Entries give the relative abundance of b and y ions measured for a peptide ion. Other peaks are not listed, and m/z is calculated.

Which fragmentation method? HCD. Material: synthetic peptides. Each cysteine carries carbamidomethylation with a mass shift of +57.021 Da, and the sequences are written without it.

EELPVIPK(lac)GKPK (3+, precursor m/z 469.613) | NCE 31
147.113: 13 = y1+
244.166: 16 = y2+
259.092: 17 = b2+
363.729: 41 = y6++
372.177: 7 = b3+
372.261: 1 = y3+
420.271: 10 = y7++
429.282: 7 = y4+
518.332: 40 = y9++
568.298: 14 = b5+
574.874: 4 = y10++
582.337: 1 = b10++
629.398: 5 = y5+
681.382: 1 = b6+
726.451: 100 = y6+
839.535: 15 = y7+
938.603: 6 = y8+
1035.656: 1 = y9+

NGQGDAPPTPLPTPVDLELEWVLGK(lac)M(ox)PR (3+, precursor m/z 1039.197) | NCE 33
172.072: 15 = b2+
175.119: 100 = y1+
272.172: 84 = y2+
419.207: 18 = y3+
619.323: 14 = y4+
676.345: 54 = y5+
789.429: 30 = y6+
888.497: 25 = y7+
1034.543: 13 = y17++
1074.576: 25 = y8+
1139.611: 11 = y19++
1316.703: 10 = y10+
1472.760: 24 = y26++
1670.838: 20 = b17+

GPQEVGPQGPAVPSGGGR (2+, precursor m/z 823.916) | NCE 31
155.081: 13 = b2+
175.119: 10 = y1+
232.140: 4 = y2+
283.140: 14 = b3+
289.162: 7 = y3+
346.183: 2 = y4+
412.183: 32 = b4+
433.215: 3 = y5+
511.251: 17 = b5+
530.268: 100 = y6+
540.283: 6 = y12++
568.273: 5 = b6+
568.794: 3 = y13++
629.337: 4 = y7+
700.374: 1 = y8+
797.426: 22 = y9+
850.405: 3 = b9+
854.448: 19 = y10+
947.458: 1 = b10+
982.506: 4 = y11+
1018.495: 3 = b11+
1079.559: 41 = y12+
1117.564: 7 = b12+
1136.581: 83 = y13+
1235.649: 15 = y14+
1364.692: 11 = y15+
1415.691: 1 = b16+
1472.713: 1 = b17+
1492.750: 1 = y16+

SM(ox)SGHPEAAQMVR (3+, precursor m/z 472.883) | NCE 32
175.119: 34 = y1+
203.118: 2 = y3++
235.075: 18 = b2+
274.187: 19 = y2+
338.184: 1 = y6++
371.645: 11 = b7++
405.228: 13 = y3+
407.163: 2 = b8++
451.232: 53 = y8++
516.187: 13 = b5+
519.761: 1 = y9++
533.286: 12 = y4+
548.272: 2 = y10++
591.788: 47 = y11++
604.324: 18 = y5+
665.306: 15 = y12++
675.361: 38 = y6+
742.282: 2 = b7+
804.403: 6 = y7+
813.320: 1 = b8+
884.357: 4 = b9+
901.456: 100 = y8+
1012.415: 1 = b10+

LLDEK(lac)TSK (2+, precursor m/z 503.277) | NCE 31
147.113: 8 = y1+
227.175: 19 = b2+
234.145: 4 = y2+
335.193: 13 = y3+
342.202: 2 = b3+
430.224: 1 = b7++
446.735: 2 = y7++
471.245: 1 = b4+
535.309: 7 = y4+
664.351: 11 = y5+
772.409: 1 = b6+
779.378: 100 = y6+
859.441: 1 = b7+
892.462: 27 = y7+

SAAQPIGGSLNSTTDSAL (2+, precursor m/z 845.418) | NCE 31
132.102: 14 = y1+
159.076: 100 = b2+
203.139: 19 = y2+
230.114: 58 = b3+
290.171: 3 = y3+
358.172: 71 = b4+
405.198: 3 = y4+
455.225: 17 = b5+
506.246: 6 = y5+
568.309: 26 = b6+
607.293: 1 = y6+
625.330: 5 = b7+
682.352: 9 = b8+
769.384: 5 = b9+
882.468: 3 = b10+
996.511: 6 = b11+
1008.484: 3 = y10+
1065.506: 3 = y11+
1083.543: 4 = b12+
1122.527: 2 = y12+
1184.591: 7 = b13+
1235.611: 1 = y13+
1285.638: 3 = b14+
1332.664: 8 = y14+
1400.665: 2 = b15+
1487.697: 1 = b16+

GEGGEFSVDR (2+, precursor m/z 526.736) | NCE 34
175.119: 27 = y1+
187.071: 38 = b2+
244.093: 15 = b3+
290.146: 10 = y2+
301.114: 2 = b4+
312.161: 2 = y5++
389.214: 11 = y3+
430.157: 1 = b5+
476.246: 43 = y4+
577.225: 1 = b6+
623.315: 61 = y5+
752.357: 15 = y6+
809.379: 19 = y7+
866.400: 100 = y8+

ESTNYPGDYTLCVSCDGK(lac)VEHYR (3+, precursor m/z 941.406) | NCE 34
175.119: 41 = y1+
217.082: 15 = b2+
318.130: 9 = b3+
338.182: 35 = y2+
432.173: 14 = b4+
475.241: 57 = y3+
480.749: 9 = y7++
595.236: 28 = b5+
604.284: 50 = y4+
703.352: 39 = y5+
903.468: 7 = y6+
960.490: 100 = y7+
1037.454: 11 = y16++
1075.517: 30 = y8+
1253.044: 7 = y20++

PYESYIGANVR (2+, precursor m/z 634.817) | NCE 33
175.119: 13 = y1+
261.123: 43 = b2+
274.187: 2 = y2+
315.190: 1 = y6++
388.230: 3 = y3+
390.166: 24 = b3+
459.267: 5 = y4+
477.198: 10 = b4+
516.289: 48 = y5+
629.373: 42 = y6+
640.261: 4 = b5+
753.345: 1 = b6+
792.436: 29 = y7+
879.468: 74 = y8+
1008.511: 100 = y9+
1171.574: 59 = y10+

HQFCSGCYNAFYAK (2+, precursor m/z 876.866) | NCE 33
147.113: 53 = y1+
218.150: 46 = y2+
266.125: 92 = b2+
381.213: 54 = y3+
413.193: 20 = b3+
528.282: 45 = y4+
599.319: 36 = y5+
613.229: 56 = b10++
876.425: 100 = y7+
1180.509: 36 = y10+
1225.451: 58 = b10+
1340.540: 25 = y11+
1372.520: 28 = b11+
1487.608: 33 = y12+

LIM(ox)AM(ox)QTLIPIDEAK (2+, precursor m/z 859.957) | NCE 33
147.113: 10 = y1+
218.150: 8 = y2+
227.175: 14 = b2+
347.193: 6 = y3+
374.211: 16 = b3+
445.248: 7 = b4+
462.219: 13 = y4+
500.290: 2 = y9++
575.304: 4 = y5+
592.283: 3 = b5+
672.356: 100 = y6+
673.355: 34 = y12++
720.342: 2 = b6+
785.440: 16 = y7+
821.390: 3 = b7+
898.524: 9 = y8+
934.474: 2 = b8+
999.572: 10 = y9+
1047.558: 2 = b9+
1127.631: 6 = y10+
1144.610: 3 = b10+
1274.666: 3 = y11+
1345.703: 4 = y12+